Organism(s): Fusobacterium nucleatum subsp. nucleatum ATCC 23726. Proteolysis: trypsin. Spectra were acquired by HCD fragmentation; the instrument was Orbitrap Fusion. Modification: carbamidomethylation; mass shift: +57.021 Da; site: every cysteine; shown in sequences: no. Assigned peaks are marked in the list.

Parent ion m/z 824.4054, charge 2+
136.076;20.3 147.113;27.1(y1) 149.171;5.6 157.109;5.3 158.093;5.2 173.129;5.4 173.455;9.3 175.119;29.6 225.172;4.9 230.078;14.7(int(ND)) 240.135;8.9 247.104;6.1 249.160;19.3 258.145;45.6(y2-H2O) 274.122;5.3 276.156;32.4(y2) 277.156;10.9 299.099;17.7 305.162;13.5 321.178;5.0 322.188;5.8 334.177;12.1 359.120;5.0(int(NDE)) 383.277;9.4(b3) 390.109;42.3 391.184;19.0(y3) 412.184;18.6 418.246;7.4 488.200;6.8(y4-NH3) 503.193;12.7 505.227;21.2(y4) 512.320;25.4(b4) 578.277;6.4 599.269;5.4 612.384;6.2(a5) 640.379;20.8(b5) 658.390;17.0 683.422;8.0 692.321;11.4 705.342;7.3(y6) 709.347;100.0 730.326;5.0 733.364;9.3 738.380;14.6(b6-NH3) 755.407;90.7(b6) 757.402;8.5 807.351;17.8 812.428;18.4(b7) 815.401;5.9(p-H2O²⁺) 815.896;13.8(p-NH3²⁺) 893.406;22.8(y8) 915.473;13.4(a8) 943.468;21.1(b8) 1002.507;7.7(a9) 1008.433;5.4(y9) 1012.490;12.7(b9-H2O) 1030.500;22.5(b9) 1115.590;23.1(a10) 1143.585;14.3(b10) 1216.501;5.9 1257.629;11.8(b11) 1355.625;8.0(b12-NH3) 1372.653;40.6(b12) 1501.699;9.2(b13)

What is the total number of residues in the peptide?
It contains 14 residues.

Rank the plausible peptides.
1. RLIEQN[Deamidated]GMSLNDEK (confidence 0.99)

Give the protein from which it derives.
Tyrosine--tRNA ligase (tyrS, Q8RH57), residues 364 to 377.

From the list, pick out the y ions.
y1, y2, y3, y4, y6, y8 and y9.

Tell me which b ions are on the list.
b3, b4, b5, b6, b7, b8, b9, b10, b11, b12 and b13.